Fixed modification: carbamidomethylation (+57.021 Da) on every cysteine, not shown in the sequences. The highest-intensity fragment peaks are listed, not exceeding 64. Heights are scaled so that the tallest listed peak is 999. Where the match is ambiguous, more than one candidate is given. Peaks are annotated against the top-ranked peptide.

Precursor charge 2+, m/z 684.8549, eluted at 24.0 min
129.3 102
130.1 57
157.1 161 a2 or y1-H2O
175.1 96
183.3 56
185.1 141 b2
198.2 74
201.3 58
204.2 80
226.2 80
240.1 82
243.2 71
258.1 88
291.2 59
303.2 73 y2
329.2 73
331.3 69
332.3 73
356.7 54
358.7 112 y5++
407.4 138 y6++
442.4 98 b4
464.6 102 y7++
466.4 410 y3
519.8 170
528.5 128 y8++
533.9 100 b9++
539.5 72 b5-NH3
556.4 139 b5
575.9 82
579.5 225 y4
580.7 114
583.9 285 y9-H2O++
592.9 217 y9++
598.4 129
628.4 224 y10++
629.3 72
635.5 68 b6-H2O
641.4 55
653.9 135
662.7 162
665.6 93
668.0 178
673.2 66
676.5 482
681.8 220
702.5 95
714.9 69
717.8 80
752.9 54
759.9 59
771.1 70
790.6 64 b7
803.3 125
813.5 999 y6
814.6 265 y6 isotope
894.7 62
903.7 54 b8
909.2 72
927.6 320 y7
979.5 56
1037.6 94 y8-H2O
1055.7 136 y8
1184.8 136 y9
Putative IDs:
- IAEQNPHLYQR (prob. 99%)
Elemental formula: C60H93N19O18; Intensity explained: 55%; Bond coverage: 9 of 10; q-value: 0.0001; From protein: Integration host factor subunit beta (ihfB, A0A1P8QLS1); Position in protein: 10-20; Taxon: Methylorubrum extorquens; Residues the ladder does not order: Q10-R11

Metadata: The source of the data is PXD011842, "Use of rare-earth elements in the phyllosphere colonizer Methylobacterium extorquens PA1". The sample was obtained from Methylorubrum extorquens PA1. The study examines how rare-earth elements such as La3+ regulate methanol dehydrogenases and other proteins in the phyllosphere bacterium Methylobacterium extorquens PA1. Proteomes of bacteria recovered from Arabidopsis thaliana leaves (in planta) were compared with those of bacteria grown on plates, and La3+-regulated proteins were identified in defined media. Conditions of this sample: strain: PA1; material: bacterial cells. Protease for the digest: trypsin. Peptides were fragmented with HCD and the spectra were recorded on Orbitrap Fusion. Fragment masses are of low resolution, good to about 0.5 m/z.